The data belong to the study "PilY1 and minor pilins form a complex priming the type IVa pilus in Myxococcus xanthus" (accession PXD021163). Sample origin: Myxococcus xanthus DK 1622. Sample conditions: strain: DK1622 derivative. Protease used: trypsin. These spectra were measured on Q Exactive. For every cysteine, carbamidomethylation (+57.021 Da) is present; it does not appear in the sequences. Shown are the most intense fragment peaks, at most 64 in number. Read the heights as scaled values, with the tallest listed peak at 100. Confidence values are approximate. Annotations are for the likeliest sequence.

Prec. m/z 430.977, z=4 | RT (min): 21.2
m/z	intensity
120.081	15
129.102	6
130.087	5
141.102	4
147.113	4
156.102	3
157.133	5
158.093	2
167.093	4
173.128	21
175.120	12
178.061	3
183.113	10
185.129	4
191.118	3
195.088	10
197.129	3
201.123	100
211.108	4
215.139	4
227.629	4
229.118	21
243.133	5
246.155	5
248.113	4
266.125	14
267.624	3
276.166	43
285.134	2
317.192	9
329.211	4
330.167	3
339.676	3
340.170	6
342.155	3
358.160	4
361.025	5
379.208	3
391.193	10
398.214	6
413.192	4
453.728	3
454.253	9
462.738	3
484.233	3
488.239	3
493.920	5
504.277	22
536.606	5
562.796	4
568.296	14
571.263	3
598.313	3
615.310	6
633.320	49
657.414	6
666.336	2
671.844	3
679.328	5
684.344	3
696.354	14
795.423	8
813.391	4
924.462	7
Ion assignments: 120.08: imm(F); 157.13: a2; 158.09: y1-17; 175.12: y1; 185.13: b2; 227.63: y4^2; 246.16: y2; 266.13: int. AGH; 317.19: y3; 330.17: int. SLE; 340.17: y6-17^2; 342.16: int. GHF; 379.21: b4; 398.21: y7^2; 413.19: int. AGHF; 453.73: y8-18^2; 454.25: y4; 462.74: y8^2; 493.92: y13^3; 536.61: y15^3; 562.80: y10^2; 568.30: y5; 598.31: y11^2; 666.34: b7-18; 671.84: y12^2; 679.33: y6-17; 684.34: b7; 696.35: y6; 795.42: y7; 924.46: y8
Best match: LAGHFASLEVQNHAAR [99%]
PTMs: none
Source protein: Cytochrome c oxidase, subunit III (coxC, Q1CZF0)
Protein positions: 18-33
Protein's organism: Myxococcus xanthus
Measured neutral mass: 1719.879 Da
Order taken from the database: none